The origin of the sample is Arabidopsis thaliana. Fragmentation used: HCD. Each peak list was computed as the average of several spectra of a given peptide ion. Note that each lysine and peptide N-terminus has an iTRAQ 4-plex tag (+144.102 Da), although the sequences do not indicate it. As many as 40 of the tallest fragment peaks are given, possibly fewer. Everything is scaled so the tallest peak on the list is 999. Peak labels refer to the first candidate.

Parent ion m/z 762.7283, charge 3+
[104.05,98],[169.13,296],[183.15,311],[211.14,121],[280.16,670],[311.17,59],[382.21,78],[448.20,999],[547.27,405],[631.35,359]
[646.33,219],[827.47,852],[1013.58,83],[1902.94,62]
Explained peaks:
631.35	y7
827.47	y9 +PV
448.20	b3 +GMD
547.27	b4 +V
646.33	b5 +V
183.15	internal-PL-CO
211.14	internal-PL
311.17	internal-PVGG
382.21	internal-GNPL
104.05	imm M
Best match: GMDVVDMGNPLSVPVGGATLGR
Certainty: fairly high, 90%
Next best: none close
Modifications: only the fixed ones | Formula: C94[13C]3H164N27[15N]O31S2 | Calculated monoisotopic mass: 2285.1630 Da | Matched intensity: 76% | Backbone bonds with an ion: 5 of 21 | Order not fixed by the main ion series: G1-D3, D6-V13, P14-V15, G16-R22